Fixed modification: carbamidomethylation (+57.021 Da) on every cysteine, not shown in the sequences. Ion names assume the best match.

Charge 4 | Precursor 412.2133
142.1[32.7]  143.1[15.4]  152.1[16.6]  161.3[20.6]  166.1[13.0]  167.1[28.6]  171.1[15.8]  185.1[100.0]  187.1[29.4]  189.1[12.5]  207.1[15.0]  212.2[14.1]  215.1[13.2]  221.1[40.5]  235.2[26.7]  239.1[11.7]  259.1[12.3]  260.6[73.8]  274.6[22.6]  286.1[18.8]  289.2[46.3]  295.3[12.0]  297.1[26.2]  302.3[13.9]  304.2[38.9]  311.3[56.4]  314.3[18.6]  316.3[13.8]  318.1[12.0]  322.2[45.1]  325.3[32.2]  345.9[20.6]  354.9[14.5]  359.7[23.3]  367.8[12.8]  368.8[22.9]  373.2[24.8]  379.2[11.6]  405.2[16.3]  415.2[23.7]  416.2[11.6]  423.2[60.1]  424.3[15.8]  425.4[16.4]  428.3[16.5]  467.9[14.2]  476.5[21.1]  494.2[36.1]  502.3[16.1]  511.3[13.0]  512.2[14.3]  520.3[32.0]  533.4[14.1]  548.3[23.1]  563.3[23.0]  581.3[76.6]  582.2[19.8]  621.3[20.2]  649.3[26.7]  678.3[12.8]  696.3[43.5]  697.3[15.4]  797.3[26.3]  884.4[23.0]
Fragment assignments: 185.1 [y1]; 581.3 [y5]; 423.2 [y3]; 322.2 [y2]; 696.3 [y6]; 494.2 [y4]; 187.1 [a2]; 167.1 [y1-H2O]; 797.3 [y7]; 884.4 [y8]; 563.3 [y5-H2O]; 582.2 [y5 M+1]; 425.4 [b7^2]; 405.2 [y3-H2O]; 424.3 [y3 M+1]; 697.3 [y6 M+1]; 533.4 [b9^2]; 212.2 [y3^2]; 215.1 [b2]; 511.3 [y9^2 or b4-NH3]; 678.3 [y6-H2O]
Best match: LTFR[Label:13C(6)15N(4)]PHSTDSATHR[Label:13C(6)15N(4)] (0.99)
Modifications: a heavy SILAC label on R4 and a heavy SILAC label on R14; Chemical formula: C57[13C]12H108N16[15N]8O22; Precursor error: +0.3 ppm; Bonds covered: 9 of 13; Protein match: RNA polymerase-associated protein LEO1 (LEO1, Q8WVC0); Position in protein: 489-502; Protein's organism: Homo sapiens; Order not shown by the fragments: L1-T2, F3-H6

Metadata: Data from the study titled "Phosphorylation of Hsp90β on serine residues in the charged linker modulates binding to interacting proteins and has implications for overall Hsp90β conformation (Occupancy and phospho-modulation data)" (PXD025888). Organism of origin: Homo sapiens. Mass spectrometer used: Orbitrap Fusion. Low-resolution MS/MS; allow 0.5 m/z on fragment masses.